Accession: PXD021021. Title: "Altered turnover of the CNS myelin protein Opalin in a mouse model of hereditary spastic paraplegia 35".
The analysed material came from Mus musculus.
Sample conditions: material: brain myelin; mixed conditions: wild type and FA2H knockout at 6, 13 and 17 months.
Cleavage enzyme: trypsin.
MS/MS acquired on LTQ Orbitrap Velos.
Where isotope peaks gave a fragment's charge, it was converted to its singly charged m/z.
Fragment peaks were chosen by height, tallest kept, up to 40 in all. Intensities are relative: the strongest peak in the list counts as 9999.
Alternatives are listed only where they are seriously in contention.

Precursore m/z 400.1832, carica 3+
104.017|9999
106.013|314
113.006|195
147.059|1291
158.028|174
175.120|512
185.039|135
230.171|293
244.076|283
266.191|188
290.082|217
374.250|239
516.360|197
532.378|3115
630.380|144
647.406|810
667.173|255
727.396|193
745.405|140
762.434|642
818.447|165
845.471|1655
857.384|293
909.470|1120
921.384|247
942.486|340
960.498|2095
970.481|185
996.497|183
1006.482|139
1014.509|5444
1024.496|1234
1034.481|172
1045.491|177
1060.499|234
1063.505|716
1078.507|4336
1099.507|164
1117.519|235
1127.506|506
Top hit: C(+71.04)DM(+15.99)DDK(+229.16)R
Assignment confidence: confident, 99%
Modifications: propionamide on C1, oxidation on M3 and a TMT 6/10/11-plex tag on K6
Elemental formula: C43[13C]4H80N13[15N]O18S2
Monoisotopic mass: 1197.5321 Da
Precursor mass error: -3.6 ppm
Matched intensity: 35%
Residues whose order the peaks leave open: none
Fragment annotation:
147.059: a1
175.120: y1
230.171: cleaved tag
290.082: b2
532.378: y2
630.380: y3-NH3
647.406: y3
667.173: b5
745.405: y4-NH3
762.434: y4
845.471: y5-CH4SO
909.470: y5
960.498: y6-CH4SO
1006.482: y6-H2O
1024.496: y6